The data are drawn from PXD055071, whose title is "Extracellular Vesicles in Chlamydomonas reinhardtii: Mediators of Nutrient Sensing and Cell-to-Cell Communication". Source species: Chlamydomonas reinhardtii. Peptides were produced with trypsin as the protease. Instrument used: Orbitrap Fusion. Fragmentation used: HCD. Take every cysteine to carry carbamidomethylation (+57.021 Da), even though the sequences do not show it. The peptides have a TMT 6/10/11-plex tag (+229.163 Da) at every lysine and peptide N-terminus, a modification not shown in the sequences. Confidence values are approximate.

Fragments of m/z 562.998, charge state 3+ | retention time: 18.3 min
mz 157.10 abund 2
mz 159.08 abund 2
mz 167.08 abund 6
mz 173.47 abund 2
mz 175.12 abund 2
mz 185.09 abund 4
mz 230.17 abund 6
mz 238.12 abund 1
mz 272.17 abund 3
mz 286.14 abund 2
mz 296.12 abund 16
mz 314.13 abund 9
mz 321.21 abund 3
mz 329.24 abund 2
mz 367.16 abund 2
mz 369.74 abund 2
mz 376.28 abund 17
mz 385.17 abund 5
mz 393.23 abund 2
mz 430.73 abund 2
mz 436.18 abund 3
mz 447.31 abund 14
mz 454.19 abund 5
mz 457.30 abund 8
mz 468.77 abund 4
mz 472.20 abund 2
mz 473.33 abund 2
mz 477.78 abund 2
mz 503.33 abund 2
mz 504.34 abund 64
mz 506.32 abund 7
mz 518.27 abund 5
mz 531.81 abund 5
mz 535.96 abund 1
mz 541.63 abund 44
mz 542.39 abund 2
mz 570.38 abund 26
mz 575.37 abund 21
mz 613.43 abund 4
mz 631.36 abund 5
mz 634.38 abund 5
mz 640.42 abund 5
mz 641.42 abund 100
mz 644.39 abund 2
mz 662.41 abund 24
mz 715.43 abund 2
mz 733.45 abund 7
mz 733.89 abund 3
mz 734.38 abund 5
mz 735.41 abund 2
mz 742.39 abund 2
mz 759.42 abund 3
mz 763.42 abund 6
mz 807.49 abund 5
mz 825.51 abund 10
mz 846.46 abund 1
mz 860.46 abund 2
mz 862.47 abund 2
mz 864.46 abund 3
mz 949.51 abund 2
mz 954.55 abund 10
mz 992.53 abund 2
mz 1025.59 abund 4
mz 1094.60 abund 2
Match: VGALAPSEASAGAK 99%
Modified residues: only the fixed ones; Molecular formula: C68[13C]8H129N17[15N]2O23; Calculated monoisotopic mass: 1685.9718 Da; Protein match: Ion transport domain-containing protein (CHLRE_09g390578v5, A0A2K3DE40); Residues: 1162-1175; Organism: Chlamydomonas reinhardtii; Measured neutral mass: 1685.972 Da
Annotated peaks:
mz 157.10 abund 2 (internal PS-CO)
mz 159.08 abund 2 (internal AS)
mz 167.08 abund 6 (internal PS-H2O)
mz 173.47 abund 2 (?)
mz 175.12 abund 2 (?)
mz 185.09 abund 4 (internal PS)
mz 230.17 abund 6 (tag ion)
mz 238.12 abund 1 (?)
mz 272.17 abund 3 (?)
mz 286.14 abund 2 (?)
mz 296.12 abund 16 (internal PSE-H2O)
mz 314.13 abund 9 (internal PSE)
mz 321.21 abund 3 (?)
mz 329.24 abund 2 (b1)
mz 367.16 abund 2 (?)
mz 369.74 abund 2 (?)
mz 376.28 abund 17 (y1)
mz 385.17 abund 5 (internal APSE)
mz 393.23 abund 2 (?)
mz 430.73 abund 2 (?)
mz 436.18 abund 3 (?)
mz 447.31 abund 14 (y2)
mz 454.19 abund 5 (?)
mz 457.30 abund 8 (b3)
mz 468.77 abund 4 (?)
mz 472.20 abund 2 (internal PSEAS)
mz 473.33 abund 2 (?)
mz 477.78 abund 2 (?)
mz 503.33 abund 2 (?)
mz 504.34 abund 64 (y3)
mz 506.32 abund 7 (?)
mz 518.27 abund 5 (?)
mz 531.81 abund 5 (?)
mz 535.96 abund 1 (?)
mz 541.63 abund 44 (?)
mz 542.39 abund 2 (a4)
mz 570.38 abund 26 (b4)
mz 575.37 abund 21 (y4)
mz 613.43 abund 4 (a5)
mz 631.36 abund 5 (?)
mz 634.38 abund 5 (?)
mz 640.42 abund 5 (?)
mz 641.42 abund 100 (b5)
mz 644.39 abund 2 (y5-H2O)
mz 662.41 abund 24 (y5)
mz 715.43 abund 2 (y6-H2O)
mz 733.45 abund 7 (y6)
mz 733.89 abund 3 (?)
mz 734.38 abund 5 (?)
mz 735.41 abund 2 (?)
mz 742.39 abund 2 (?)
mz 759.42 abund 3 (?)
mz 763.42 abund 6 (?)
mz 807.49 abund 5 (b7-H2O)
mz 825.51 abund 10 (b7)
mz 846.46 abund 1 (?)
mz 860.46 abund 2 (?)
mz 862.47 abund 2 (?)
mz 864.46 abund 3 (?)
mz 949.51 abund 2 (y8)
mz 954.55 abund 10 (b8)
mz 992.53 abund 2 (?)
mz 1025.59 abund 4 (b9)
mz 1094.60 abund 2 (b10-H2O)